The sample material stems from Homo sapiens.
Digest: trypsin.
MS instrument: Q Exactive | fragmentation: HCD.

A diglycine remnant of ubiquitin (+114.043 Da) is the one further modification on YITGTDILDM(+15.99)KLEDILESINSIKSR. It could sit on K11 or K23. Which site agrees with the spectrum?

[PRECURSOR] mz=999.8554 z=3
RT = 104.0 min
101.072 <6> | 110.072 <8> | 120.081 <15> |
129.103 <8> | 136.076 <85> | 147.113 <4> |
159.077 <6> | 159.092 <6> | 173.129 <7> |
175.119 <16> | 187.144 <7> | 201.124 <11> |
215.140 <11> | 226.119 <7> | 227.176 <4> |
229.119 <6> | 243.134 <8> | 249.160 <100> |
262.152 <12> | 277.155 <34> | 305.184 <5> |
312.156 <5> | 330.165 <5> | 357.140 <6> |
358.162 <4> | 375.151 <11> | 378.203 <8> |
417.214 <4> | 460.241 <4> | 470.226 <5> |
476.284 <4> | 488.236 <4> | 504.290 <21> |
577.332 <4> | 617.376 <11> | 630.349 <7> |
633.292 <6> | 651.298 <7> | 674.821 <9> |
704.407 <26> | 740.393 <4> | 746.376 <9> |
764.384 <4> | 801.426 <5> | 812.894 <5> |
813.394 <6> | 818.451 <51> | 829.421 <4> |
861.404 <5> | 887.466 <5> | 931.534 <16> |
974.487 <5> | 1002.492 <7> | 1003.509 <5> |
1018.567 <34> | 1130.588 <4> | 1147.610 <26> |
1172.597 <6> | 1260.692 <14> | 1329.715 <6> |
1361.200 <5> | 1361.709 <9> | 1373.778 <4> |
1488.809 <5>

The modification sits at K23, so the peptide is YITGTDILDM(+15.99)KLEDILESINSIK(+114.04)SR. y6 at 818.451, y8 at 1018.567 and y9 at 1147.610 can be explained by K23 but not by K11.

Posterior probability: 0.99
Identified fragments:
imm. Y 136.076
int. TG 159.077
int. SI-CO 173.129
y1 175.119
int. IT-CO 187.144
int. SI 201.124
int. IT 215.140
int. IL 227.176
int. DI 229.119
int. LE 243.134
a2 249.160
y2 262.152
b2 277.155
int. TDI-H2O 312.156
int. TDI 330.165
int. LED 358.162
int. TGTD 375.151
b3 378.203
b4-H2O 417.214
y3 504.290
y4 617.376
b6-H2O 633.292
b6 651.298
y5 704.407
b7-H2O 746.376
b7 764.384
y6-NH3 801.426
b14^2+ 812.894
b14^2+ isotope 813.394
y6 818.451
y7 931.534
b9-H2O 974.487
y8 1018.567
y9-NH3 1130.588
y9 1147.610
y10 1260.692
y23^2+ 1361.200
y23^2+ isotope 1361.709
y11 1373.778
y12 1488.809